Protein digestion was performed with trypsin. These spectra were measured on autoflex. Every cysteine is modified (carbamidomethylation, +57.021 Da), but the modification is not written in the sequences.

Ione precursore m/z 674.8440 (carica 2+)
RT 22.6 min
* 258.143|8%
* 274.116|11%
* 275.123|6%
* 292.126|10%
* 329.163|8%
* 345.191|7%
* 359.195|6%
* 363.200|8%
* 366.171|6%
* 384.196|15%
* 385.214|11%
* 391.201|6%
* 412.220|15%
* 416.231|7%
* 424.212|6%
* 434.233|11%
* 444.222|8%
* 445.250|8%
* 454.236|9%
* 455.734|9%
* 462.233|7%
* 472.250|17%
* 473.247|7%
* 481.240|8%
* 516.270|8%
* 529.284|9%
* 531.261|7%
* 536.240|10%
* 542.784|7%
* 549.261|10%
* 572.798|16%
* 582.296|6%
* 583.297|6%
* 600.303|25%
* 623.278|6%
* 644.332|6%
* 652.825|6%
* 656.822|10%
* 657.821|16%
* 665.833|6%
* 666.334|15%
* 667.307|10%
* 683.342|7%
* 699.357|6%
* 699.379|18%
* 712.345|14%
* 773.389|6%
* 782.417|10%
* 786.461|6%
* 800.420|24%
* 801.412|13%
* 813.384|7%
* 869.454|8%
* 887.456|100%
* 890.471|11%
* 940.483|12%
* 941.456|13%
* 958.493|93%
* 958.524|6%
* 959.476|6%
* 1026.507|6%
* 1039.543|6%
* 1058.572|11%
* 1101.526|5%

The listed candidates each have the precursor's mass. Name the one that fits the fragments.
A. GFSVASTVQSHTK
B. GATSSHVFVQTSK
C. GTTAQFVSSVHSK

Answer: A
Matched b and y ions: 14 for A, 0 for B and 2 for C.

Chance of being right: 0.99
Peak labels:
258.143: int SVA
274.116: b3-H2O
292.126: b3
363.200: a4
385.214: y3
391.201: b4
444.222: b5-H2O
454.236: y4-H2O
462.233: b5
472.250: y4
529.284: y10 2+
531.261: b6-H2O
549.261: b6
572.798: y11 2+
582.296: y5-H2O
600.303: y5
665.833: parent-H2O 2+
666.334: parent-NH3 2+
699.379: y6
782.417: y7-H2O
800.420: y7
869.454: y8-H2O
887.456: y8
940.483: y9-H2O
941.456: y9-NH3
958.493: y9
1039.543: y10-H2O
1101.526: b11